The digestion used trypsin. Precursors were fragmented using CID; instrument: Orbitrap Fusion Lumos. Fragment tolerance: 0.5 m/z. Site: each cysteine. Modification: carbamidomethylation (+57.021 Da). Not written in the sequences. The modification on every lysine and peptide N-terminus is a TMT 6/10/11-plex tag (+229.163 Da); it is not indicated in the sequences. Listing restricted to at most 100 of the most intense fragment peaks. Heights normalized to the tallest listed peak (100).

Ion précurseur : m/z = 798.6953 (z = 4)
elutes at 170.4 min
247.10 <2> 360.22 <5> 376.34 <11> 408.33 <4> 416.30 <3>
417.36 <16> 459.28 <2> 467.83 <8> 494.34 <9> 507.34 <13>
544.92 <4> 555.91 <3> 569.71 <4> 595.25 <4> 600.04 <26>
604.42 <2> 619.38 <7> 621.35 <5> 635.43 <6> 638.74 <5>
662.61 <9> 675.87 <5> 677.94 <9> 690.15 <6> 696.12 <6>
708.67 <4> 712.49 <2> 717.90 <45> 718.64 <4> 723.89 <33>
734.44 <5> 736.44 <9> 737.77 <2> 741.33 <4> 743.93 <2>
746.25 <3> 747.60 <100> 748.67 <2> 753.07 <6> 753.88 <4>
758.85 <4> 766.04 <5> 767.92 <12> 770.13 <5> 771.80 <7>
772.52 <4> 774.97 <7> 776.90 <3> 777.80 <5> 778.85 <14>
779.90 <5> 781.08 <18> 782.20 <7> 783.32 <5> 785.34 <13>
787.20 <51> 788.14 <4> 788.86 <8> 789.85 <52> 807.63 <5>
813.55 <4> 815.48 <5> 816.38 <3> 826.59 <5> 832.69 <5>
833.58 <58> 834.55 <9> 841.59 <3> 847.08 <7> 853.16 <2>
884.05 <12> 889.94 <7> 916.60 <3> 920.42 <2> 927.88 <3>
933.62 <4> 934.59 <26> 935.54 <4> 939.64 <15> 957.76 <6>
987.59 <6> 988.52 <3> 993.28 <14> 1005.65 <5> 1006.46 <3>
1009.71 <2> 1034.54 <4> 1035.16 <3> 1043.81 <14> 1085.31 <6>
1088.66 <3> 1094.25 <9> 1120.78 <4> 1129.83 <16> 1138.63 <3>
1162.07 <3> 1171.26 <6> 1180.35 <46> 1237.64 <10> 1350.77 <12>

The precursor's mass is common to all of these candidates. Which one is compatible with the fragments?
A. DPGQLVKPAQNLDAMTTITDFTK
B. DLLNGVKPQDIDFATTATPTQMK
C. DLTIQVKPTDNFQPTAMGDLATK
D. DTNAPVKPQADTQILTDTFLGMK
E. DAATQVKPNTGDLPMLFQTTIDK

(B)
How many b and y ions match? 3 for A, 22 for B, 8 for C, 6 for D and 12 for E.

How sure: near certain
Assignments: y5 833.58, b18 2+ 1180.35, y6 934.59, b7 2+ 600.04, b17 2+ 1129.83, y5 2+ 417.36, b14 2+ 993.28, b15 2+ 1043.81, y2 507.34, b12 2+ 884.05, y1 376.34, b16 2+ 1094.25, y5 isotope 834.55, y4 736.44, y6 2+ 467.83, b13 2+ 957.76, y3 635.43, y7-H2O 987.59, y7 1005.65, b11 2+ 826.59, y5-H2O 815.48, y6 isotope 935.54, y7 isotope 1006.46, b6 841.59, y7-H2O isotope 988.52, y5-H2O isotope 816.38, y8-H2O 1088.66, y6-H2O 916.60